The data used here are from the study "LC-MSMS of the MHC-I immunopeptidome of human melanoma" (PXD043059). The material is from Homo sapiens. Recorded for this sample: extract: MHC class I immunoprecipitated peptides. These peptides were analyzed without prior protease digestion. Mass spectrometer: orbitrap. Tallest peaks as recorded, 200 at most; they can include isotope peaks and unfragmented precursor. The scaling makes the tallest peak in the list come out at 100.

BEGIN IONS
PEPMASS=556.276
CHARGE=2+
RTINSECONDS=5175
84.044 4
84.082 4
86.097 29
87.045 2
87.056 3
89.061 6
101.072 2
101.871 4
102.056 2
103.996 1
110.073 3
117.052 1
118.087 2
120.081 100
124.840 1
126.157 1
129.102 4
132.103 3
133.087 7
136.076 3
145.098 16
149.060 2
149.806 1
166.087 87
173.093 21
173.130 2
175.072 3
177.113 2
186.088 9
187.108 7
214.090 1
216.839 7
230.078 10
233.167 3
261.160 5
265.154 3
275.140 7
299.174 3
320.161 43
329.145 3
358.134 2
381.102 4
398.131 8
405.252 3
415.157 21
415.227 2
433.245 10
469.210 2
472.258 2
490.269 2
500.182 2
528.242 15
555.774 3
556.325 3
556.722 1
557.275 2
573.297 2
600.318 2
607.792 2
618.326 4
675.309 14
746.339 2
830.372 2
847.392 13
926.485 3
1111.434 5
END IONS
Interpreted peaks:
166.087: y1 +F
265.154: y2 +V
173.093: b2 +TA
320.161: b3 +F
433.245: b4 +L
490.269: b5 +G
618.326: b6 +Q
847.392: b8 +ND
472.258: b5-H2O
600.318: b6-H2O
830.372: b8-NH3
145.098: a2
405.252: a4
186.088: internal GQ
230.078: internal ND
233.167: internal FL-CO
261.160: internal FL
299.174: internal LGQ
329.145: internal NDV
358.134: internal QND
415.157: internal GQND
84.044: imm. Q-NH3
86.097: imm. L/I
87.056: imm. N
101.072: imm. Q
120.081: imm. F
Candidates, best first:
  TAFLGQNDVF (0.99)
Elemental formula: C51H74N12O16
Theoretical neutral mass: 1110.5346 Da
Matched intensity: 74%
Protein match: Melanoma-associated antigen D4 (MAGED4, Q96JG8)
Residues: 227-236
Taxon: Homo sapiens
Residues whose order the peaks leave open: T1-A2, N7-D8